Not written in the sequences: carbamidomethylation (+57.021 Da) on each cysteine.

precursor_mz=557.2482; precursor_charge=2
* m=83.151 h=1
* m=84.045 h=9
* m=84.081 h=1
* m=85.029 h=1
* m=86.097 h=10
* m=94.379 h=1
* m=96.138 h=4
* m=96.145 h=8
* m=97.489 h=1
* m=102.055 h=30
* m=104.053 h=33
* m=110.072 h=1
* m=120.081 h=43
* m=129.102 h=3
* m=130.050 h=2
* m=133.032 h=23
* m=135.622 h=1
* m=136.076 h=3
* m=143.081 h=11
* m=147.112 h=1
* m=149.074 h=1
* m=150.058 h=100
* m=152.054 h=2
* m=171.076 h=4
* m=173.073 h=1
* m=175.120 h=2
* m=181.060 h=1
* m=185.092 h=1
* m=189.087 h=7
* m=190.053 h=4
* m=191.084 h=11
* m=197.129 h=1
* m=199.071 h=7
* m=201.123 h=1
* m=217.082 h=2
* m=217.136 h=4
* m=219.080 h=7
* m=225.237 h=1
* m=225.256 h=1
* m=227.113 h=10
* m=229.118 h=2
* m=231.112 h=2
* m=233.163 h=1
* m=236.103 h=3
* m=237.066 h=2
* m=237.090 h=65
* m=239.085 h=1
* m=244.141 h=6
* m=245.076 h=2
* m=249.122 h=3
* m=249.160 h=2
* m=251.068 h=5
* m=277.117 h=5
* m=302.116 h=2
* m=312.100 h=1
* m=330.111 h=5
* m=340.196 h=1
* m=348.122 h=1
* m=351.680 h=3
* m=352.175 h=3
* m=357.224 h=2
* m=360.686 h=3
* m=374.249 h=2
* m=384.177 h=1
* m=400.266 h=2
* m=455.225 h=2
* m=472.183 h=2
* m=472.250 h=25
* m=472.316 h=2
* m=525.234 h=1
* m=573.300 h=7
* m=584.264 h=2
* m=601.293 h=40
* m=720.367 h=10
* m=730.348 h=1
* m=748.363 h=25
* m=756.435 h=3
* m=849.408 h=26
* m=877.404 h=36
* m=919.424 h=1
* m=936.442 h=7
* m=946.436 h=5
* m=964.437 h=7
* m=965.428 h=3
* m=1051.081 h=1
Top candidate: SRIDEFESM
Est. probability: 99%
Could also be: none
Mods: none
Elemental formula: C46H72N12O18S
Calculated mass: 1112.4808 Da
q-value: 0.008
Stretches of unproven order: S1-R2
Explained peaks: 84.045 (immonium E-H2O); 86.097 (immonium L/I); 102.055 (immonium E); 104.053 (immonium M); 120.081 (immonium F); 150.058 (y1); 189.087 (int ES-CO); 199.071 (int ES-H2O); 201.123 (int ID-CO); 217.082 (int ES); 219.080 (y2-H2O); 227.113 (b2-NH3); 229.118 (int ID); 237.090 (y2); 244.141 (b2); 245.076 (int DE); 249.122 (int EF-CO); 277.117 (int EF); 340.196 (b3-NH3); 348.122 (y3-H2O); 357.224 (b3); 455.225 (b4-NH3); 472.250 (b4); 573.300 (a5); 584.264 (b5-NH3); 601.293 (b5); 720.367 (a6); 730.348 (b6-H2O); 748.363 (b6); 849.408 (a7); 877.404 (b7); 936.442 (a8); 964.437 (b8)

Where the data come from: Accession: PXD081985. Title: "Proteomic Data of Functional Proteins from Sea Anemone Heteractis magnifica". Proteins of the sea anemone Heteractis magnifica tentacle and column were profiled by integrating transcriptome and shotgun proteomics to catalogue venom and functional protein families. This deposit holds tissue proteome runs; the tissues were compared descriptively. Sample conditions: organism: Heteractis magnifica; material: tentacle tissue. The sample was digested using trypsin. Tandem mass spectra were obtained on Q Exactive by means of HCD fragmentation.